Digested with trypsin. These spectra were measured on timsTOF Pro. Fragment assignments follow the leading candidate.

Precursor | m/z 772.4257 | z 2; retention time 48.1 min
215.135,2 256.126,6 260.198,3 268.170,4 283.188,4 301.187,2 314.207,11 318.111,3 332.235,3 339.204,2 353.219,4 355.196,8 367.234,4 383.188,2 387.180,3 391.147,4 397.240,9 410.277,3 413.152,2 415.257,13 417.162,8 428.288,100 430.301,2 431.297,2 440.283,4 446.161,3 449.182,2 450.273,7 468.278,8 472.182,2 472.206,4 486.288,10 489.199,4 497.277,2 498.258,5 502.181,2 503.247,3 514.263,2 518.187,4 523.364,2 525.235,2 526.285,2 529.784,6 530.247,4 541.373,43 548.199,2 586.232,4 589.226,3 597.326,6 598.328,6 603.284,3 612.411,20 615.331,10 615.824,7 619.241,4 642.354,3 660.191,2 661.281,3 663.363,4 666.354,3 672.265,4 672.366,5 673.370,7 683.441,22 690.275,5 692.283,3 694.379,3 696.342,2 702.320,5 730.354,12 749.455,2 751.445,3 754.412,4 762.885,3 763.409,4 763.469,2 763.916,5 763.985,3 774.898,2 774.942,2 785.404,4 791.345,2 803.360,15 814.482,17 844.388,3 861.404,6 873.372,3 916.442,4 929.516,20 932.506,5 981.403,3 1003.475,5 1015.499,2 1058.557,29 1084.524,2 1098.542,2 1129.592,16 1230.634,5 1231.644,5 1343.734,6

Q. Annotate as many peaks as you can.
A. 260.198: y2; 428.288: y4; 541.373: y5; 612.411: y6; 683.441: y7; 814.482: y8; 929.516: y9; 1058.557: y10; 529.784: y10++; 1129.592: y11; 1230.634: y12; 615.824: y12++; 1343.734: y13; 672.366: y13++; 314.207: b3; 415.257: b4; 486.288: b5; 615.331: b6; 730.354: b7; 861.404: b8; 1003.475: b10; 410.277: y4-H2O; 663.363: y13-H2O++; 397.240: b4-H2O; 468.278: b5-H2O; 597.326: b6-H2O; 1098.542: b11-H2O; 763.409: parent-H2O++; 763.916: parent-NH3++; 318.111: int. DMA; 353.219: int. AALP; 417.162: int. TAED; 1231.644: y12 13C

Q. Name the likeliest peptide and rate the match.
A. {"TVITAEDMAALPALK": "99%"}

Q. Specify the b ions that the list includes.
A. b3, b4, b5, b6, b7, b8 and b10.

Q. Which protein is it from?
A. D-2-hydroxyacid dehydrogenase (KSU80_19600, A0AB35CCR5), residues 53 to 67; number of other genes with the same peptide: 5.

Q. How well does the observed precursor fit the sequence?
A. From the calculated m/z, 772.4236, an error of +2.7 ppm follows.